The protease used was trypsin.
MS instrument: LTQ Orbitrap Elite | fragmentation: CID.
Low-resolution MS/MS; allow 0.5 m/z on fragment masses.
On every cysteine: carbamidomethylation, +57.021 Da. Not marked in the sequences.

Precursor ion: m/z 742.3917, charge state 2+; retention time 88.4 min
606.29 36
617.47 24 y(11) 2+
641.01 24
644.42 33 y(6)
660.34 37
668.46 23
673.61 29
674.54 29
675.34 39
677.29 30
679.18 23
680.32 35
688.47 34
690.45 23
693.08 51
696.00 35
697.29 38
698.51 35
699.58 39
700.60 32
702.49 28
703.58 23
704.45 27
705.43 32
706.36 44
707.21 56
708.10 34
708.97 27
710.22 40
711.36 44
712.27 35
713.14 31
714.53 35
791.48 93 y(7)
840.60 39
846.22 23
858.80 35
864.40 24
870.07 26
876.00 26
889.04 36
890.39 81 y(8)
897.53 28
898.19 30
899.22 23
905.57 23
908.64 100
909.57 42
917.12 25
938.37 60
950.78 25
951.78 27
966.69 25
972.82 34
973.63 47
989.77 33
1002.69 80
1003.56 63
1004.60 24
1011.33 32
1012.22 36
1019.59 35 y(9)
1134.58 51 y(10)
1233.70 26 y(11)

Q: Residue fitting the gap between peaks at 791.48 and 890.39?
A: The gap amounts to 98.91; the matching residue is valine (V) at residue mass 99.07.

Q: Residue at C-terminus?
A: That is lysine (K).

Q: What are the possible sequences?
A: SYVDEVFDLVVAK (0.99)

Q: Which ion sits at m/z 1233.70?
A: Peak at m/z 1233.70, assigned y(11): the last 11 residues (VDEVFDLVVAK), charge 1+.

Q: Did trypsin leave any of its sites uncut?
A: Missed sites: 0.

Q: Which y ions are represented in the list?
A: y6, y7, y8, y9, y10 and y11.